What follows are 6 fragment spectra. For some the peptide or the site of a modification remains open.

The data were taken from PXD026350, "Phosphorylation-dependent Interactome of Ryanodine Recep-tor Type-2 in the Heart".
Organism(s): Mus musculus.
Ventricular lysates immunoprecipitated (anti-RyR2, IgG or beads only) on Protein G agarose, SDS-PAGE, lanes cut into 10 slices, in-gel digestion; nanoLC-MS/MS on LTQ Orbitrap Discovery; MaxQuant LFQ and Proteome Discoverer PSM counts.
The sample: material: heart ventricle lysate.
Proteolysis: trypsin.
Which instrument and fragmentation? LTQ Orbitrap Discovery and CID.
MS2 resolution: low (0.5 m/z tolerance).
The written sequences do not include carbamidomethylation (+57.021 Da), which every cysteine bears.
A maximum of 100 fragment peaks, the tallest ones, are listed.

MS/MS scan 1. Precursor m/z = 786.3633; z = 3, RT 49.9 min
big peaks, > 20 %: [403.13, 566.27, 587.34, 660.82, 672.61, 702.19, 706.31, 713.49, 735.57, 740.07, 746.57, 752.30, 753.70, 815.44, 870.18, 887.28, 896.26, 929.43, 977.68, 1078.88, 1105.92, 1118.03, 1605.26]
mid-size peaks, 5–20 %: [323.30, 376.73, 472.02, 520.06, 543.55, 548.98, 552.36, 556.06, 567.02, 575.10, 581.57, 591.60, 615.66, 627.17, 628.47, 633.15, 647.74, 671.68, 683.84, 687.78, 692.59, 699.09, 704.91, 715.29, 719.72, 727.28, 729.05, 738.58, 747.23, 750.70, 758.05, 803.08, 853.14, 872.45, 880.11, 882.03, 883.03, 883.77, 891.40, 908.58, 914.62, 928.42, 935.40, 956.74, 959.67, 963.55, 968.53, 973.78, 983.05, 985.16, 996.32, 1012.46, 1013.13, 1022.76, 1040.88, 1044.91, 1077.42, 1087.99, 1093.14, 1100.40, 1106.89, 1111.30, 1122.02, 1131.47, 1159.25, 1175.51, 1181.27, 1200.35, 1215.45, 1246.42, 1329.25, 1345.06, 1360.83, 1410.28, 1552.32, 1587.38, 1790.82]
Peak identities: no ion series assigned
Peptide call: unknown
Observed mass: 2356.068 Da

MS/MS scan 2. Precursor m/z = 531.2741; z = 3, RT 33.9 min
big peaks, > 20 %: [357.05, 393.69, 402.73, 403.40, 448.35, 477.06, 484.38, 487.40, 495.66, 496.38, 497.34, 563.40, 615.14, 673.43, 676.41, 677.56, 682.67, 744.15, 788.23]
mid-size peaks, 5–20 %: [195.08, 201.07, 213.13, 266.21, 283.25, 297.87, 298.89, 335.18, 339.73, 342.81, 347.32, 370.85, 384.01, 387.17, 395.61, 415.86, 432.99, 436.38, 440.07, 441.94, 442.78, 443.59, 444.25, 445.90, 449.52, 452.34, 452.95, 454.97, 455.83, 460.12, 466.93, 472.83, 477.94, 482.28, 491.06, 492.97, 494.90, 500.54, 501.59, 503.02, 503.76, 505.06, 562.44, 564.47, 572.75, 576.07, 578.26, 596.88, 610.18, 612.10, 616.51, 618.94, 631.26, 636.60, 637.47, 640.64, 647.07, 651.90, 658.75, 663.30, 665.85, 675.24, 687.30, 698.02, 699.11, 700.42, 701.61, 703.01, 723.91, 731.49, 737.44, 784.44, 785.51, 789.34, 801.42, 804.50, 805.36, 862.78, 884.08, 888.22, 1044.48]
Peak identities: no ion series assigned
Peptide call: no confident match
Observed mass: 1590.800 Da

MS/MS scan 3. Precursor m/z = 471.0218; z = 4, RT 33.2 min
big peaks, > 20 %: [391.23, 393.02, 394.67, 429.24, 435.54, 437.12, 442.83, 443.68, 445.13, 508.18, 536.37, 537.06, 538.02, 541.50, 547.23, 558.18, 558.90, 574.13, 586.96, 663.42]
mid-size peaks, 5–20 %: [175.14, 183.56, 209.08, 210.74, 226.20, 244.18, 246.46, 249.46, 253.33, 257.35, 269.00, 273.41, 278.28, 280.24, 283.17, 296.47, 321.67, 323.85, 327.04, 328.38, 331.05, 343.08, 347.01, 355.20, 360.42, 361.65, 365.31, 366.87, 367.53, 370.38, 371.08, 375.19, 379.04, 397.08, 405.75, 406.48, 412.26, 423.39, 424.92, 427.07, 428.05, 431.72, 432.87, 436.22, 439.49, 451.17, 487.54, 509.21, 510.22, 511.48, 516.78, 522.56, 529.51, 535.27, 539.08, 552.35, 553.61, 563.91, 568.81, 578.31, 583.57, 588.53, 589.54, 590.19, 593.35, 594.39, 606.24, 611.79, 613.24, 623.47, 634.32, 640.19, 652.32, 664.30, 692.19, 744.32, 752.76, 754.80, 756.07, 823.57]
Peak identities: no ion series assigned
Peptide call: no confident match
Observed mass: 1880.058 Da

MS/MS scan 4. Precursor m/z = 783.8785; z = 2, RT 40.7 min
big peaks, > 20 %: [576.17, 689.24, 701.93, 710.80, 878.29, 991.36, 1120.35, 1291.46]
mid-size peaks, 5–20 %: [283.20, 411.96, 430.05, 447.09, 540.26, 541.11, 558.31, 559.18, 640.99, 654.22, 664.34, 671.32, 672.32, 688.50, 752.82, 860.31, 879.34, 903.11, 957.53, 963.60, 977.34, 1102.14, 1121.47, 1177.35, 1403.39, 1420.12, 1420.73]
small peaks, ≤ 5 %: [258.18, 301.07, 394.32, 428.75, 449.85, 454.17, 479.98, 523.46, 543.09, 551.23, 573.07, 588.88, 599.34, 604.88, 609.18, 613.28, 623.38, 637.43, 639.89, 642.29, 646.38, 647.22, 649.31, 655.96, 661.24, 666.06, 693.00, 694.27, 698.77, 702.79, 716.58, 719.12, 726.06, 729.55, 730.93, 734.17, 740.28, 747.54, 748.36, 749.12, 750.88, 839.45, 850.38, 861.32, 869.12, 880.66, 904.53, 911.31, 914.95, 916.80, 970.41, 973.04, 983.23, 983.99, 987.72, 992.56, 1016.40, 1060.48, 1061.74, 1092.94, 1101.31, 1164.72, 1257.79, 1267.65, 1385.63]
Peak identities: no ion series assigned
Peptide call: unknown
Observed mass: 1565.742 Da

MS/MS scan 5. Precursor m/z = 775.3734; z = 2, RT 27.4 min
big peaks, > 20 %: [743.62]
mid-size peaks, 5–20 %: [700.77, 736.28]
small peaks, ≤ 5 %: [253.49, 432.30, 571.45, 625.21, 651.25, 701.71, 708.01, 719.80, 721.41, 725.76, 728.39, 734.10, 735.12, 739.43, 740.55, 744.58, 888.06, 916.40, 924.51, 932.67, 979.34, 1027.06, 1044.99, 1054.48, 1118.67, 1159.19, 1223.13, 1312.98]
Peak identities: no ion series assigned
Peptide call: unknown
Observed mass: 1548.732 Da

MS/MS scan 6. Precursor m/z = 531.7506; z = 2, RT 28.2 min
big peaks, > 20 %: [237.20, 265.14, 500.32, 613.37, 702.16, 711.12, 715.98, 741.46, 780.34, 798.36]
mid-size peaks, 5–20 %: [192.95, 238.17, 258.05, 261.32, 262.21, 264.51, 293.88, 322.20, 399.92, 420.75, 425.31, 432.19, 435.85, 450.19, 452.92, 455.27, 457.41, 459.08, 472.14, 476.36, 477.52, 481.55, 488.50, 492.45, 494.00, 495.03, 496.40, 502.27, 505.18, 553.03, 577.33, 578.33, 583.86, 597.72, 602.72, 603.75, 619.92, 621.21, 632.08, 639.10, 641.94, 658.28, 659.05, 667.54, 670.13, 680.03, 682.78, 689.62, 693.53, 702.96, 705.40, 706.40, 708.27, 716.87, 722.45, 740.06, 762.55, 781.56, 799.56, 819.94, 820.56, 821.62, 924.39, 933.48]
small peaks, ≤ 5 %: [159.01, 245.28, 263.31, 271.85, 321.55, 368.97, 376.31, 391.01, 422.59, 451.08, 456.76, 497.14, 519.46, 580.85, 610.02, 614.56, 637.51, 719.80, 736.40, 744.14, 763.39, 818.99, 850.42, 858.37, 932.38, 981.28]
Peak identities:
262.21	y2 +SR
425.31	y3 +Y
613.37	y5 +ST
741.46	y6 +Q
798.36	y7 +G
265.14	b2 +TY
322.20	b3 +G
450.19	b4 +Q
780.34	y7-H2O
432.19	b4-H2O
621.21	b6-NH3
237.20	a2
451.08	b4 13C
614.56	y5 13C
799.56	y7 13C
Peptide call: TYGQSTYSR (95%)
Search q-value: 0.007 | Observed mass: 1061.487 Da